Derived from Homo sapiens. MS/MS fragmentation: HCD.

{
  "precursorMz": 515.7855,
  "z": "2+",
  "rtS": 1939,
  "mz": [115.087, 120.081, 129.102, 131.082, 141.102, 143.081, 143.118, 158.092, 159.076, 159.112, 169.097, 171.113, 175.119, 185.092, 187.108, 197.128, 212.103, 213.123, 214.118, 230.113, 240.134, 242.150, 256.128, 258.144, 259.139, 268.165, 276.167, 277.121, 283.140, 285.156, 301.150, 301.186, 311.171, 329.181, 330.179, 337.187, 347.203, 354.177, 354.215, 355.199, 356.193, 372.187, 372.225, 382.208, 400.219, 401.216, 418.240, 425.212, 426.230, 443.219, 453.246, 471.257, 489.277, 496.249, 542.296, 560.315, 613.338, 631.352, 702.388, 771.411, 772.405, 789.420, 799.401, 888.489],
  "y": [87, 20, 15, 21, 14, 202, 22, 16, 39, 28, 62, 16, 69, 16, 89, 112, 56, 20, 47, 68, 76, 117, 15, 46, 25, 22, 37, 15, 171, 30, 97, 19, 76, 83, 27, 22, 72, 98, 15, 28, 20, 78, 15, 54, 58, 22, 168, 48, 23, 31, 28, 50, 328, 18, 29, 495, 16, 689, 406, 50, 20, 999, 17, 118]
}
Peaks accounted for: 175.119 y(1), 276.167 y(2), 347.203 y(3), 418.240 y(4), 489.277 y(5), 560.315 y(6), 631.352 y(7), 702.388 y(8), 789.420 y(9), 888.489 y(10), 143.081 b(2), 242.150 b(3), 329.181 b(4), 400.219 b(5), 471.257 b(6), 542.296 b(7), 158.092 y(1)-NH3, 259.139 y(2)-NH3, 330.179 y(3)-NH3, 401.216 y(4)-NH3, 771.411 y(9)-H2O, 311.171 b(4)-H2O, 382.208 b(5)-H2O, 453.246 b(6)-H2O, 115.087 a(2), 301.186 a(4), 372.225 a(5), 131.082 SA-CO internal, 143.118 AV-CO internal, 159.076 SA internal, 159.112 VS-CO internal, 169.097 VS-H2O internal, 171.113 AV internal, 187.108 VS internal, 212.103 SAA-H2O internal, 214.118 AAA internal, 230.113 SAA internal, 240.134 AVS-H2O internal, 258.144 AVS internal, 285.156 AAAA internal, 301.150 SAAA internal
Candidate sequences:
  AAVSAAAAAATR (confidence 99%)
PTMs: none | Elemental formula: C42H75N15O15 | Error: -0.3 ppm | Share of listed intensity explained: 85% | Protein: Carnosine N-methyltransferase (CARNMT1, Q8N4J0) | Residues: 41-52 | Taxon: Homo sapiens | Precursor neutral mass: 1029.556 Da | Order not shown by the fragments: none